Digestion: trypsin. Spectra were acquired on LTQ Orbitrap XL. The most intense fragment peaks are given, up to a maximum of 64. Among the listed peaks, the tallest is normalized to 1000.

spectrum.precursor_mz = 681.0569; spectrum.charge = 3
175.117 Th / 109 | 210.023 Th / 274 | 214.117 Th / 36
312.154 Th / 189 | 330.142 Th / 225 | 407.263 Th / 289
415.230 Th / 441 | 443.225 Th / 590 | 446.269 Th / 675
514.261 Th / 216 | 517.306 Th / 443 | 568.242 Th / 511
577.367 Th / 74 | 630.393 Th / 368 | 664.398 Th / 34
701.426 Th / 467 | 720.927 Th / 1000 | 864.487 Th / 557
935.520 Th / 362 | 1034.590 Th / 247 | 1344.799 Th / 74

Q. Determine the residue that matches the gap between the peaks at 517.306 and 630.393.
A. Delta = 113.087; match: leucine or isoleucine (L/I) (residue mass 113.084).

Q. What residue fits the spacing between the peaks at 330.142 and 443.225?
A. The spacing comes out at 113.083. That corresponds to leucine or isoleucine (L/I), residue mass 113.084.

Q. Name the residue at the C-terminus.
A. Arginine (R).

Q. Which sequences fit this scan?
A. (pyro)-QAFLASPPLVVAYAIAGTIR
Confidence: 0.99
Not ruled out: none

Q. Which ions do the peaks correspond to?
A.
m/z 720.927: y14++
m/z 446.269: y4+
m/z 443.225: b4+
m/z 864.487: y8+
m/z 701.426: y7+
m/z 517.306: y5+
m/z 415.230: a4+
m/z 630.393: y6+
m/z 935.520: y9+
m/z 407.263: int(PPLV)
m/z 1034.590: y10+
m/z 330.142: b3+
m/z 514.261: b5+
m/z 175.117: y1+
m/z 577.367: int(PPLVVA)

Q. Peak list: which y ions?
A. y1, y4, y5, y6, y7, y8, y9, y10 and y14.

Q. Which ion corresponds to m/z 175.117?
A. For m/z 175.117, the assignment is y1+: the last residue (R), charge 1+.

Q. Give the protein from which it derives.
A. aconitate hydratase (acnA-II, Q88KF4), residues 517 to 536.

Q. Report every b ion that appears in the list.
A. b3, b4 and b5.